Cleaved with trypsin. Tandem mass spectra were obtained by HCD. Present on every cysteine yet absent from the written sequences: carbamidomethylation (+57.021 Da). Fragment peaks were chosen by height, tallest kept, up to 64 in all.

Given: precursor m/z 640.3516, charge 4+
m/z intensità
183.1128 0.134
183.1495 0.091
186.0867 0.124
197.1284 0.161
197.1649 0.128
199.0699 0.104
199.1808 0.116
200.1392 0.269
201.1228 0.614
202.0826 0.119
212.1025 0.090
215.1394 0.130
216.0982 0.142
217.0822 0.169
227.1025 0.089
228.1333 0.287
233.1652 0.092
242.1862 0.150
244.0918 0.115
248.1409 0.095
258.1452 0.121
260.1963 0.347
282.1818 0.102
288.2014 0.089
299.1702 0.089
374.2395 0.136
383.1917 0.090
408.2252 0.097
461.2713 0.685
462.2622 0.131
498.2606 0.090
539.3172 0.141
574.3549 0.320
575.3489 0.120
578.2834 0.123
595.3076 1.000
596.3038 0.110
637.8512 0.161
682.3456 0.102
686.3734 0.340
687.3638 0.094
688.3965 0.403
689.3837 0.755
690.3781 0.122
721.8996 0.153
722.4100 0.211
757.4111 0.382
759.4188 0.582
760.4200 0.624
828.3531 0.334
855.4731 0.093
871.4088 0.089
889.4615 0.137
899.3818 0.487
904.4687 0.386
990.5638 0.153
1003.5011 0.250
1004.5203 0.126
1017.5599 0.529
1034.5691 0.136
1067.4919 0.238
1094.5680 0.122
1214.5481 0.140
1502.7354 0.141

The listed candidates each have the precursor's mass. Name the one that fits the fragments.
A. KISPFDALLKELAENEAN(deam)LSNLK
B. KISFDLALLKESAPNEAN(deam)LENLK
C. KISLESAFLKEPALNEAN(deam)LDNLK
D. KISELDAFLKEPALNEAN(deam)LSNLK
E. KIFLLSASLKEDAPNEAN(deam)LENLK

The peptide is KISELDAFLKEPALNEAN(deam)LSNLK (D).

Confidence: 99%
Assignments: 689.38 [y6], 461.27 [y4], 760.42 [y7], 1017.56 [b9], 904.47 [b8], 757.41 [b7], 260.20 [y2], 686.37 [b6], 574.35 [y5], 1003.50 [y9], 637.85 [b11^2], 721.90 [b13^2], 242.19 [b2], 889.46 [y8], 374.24 [y3], 596.30 [int PALNEA], 282.18 [int PAL], 299.17 [int ALN]